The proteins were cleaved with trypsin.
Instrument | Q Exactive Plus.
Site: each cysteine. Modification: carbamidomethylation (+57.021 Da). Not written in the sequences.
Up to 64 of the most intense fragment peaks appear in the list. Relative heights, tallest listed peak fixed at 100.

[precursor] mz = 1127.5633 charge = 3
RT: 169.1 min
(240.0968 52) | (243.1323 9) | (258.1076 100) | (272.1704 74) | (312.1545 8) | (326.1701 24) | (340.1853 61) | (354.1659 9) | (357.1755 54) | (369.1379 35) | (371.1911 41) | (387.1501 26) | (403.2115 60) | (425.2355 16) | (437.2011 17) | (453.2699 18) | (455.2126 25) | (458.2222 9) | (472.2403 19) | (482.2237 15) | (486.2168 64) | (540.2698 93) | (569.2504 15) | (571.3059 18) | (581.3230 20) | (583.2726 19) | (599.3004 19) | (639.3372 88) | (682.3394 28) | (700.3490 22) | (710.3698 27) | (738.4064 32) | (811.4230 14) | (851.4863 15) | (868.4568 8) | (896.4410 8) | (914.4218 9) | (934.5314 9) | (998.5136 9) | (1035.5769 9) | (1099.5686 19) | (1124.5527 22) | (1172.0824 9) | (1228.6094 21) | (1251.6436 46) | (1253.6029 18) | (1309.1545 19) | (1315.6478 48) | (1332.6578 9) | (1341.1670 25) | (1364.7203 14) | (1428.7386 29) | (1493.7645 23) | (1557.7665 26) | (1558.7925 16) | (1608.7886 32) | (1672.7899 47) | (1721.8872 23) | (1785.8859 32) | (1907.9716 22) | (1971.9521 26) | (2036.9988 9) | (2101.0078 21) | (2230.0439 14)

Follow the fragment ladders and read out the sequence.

Precursor record: m/z 1127.5633 | charge 3+ | neutral mass 3379.668 Da.

y series, C-terminal end first, starting from the mass of water plus a proton (19.018):
y2 272.1704: +253.1526 = possibly P + R
y3 403.2115: +131.0411 = M
y4 540.2698: +137.0583 = H
y5 639.3372: +99.0674 = V
y6 738.4064: +99.0692 = V
y7 851.4863: +113.0799 = L/I
y8 998.5136: +147.0273 = M(+15.99)
y9 1099.5686: +101.0550 = T
y10 1228.6094: +129.0408 = E
y11 1315.6478: +87.0384 = S
y12 1428.7386: +113.0908 = L/I
y13 1557.7665: +129.0279 = E
y14 1672.7899: +115.0234 = D
y15 1785.8859: +113.0960 = L/I
y16 1971.9521: +186.0662 = W
y17 2101.0078: +129.0557 = E
Gap from the last y ion to MH+: 1279.67 = a gap (residues unknown)

Reading from the N-terminal end, the b series starts at a proton (1.007):
b? 357.1755: +356.1682 = a gap (residues unknown)
b? 486.2168: +129.0413 = E
b? 599.3004: +113.0836 = L/I
b? 700.3490: +101.0486 = T

b 700.3490 plus y 2101.0078 differs from the neutral mass plus two protons by 580.33 = a gap (residues unknown)

The steps fix [gap 356.1682]ELT[gap 580.33]EWLDELSETM(+15.99)LVVHM[gap 253.1526], where a mass stands for residues that they leave open. L stands for leucine or isoleucine, which have the same mass.

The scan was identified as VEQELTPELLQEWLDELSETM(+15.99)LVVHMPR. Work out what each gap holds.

356.1682: VEQ, 356.170 by calculation
580.33: PELLQ, 580.322 by calculation
253.1526: PR, 253.154 by calculation
The peptide's calculated mass is 3379.668 Da.

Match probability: 0.99
Fragment annotation: 240.0968 EQ-H2O internal, 243.1323 EL internal, 258.1076 EQ internal, 272.1704 y2, 340.1853 PEL internal, 357.1755 b3, 369.1379 EQE-H2O internal, 371.1911 QEL internal, 387.1501 EQE internal, 403.2115 y3, 453.2699 PELL internal, 458.2222 a4, 472.2403 QELT internal, 486.2168 b4, 540.2698 y4, 571.3059 a5, 581.3230 PELLQ internal, 599.3004 b5, 639.3372 y5, 682.3394 b6-H2O, 700.3490 b6, 710.3698 PELLQE internal, 738.4064 y6, 851.4863 y7, 934.5314 y8-CH4SO, 998.5136 y8, 1035.5769 y9-CH4SO, 1099.5686 y9, 1228.6094 y10, 1251.6436 y11-CH4SO, 1315.6478 y11, 1332.6578 y22-NH3++, 1341.1670 y22++, 1428.7386 y12, 1493.7645 y13-CH4SO, 1557.7665 y13, 1608.7886 y14-CH4SO, 1672.7899 y14, 1721.8872 y15-CH4SO, 1785.8859 y15, 1907.9716 y16-CH4SO, 1971.9521 y16, 2036.9988 y17-CH4SO, 2101.0078 y17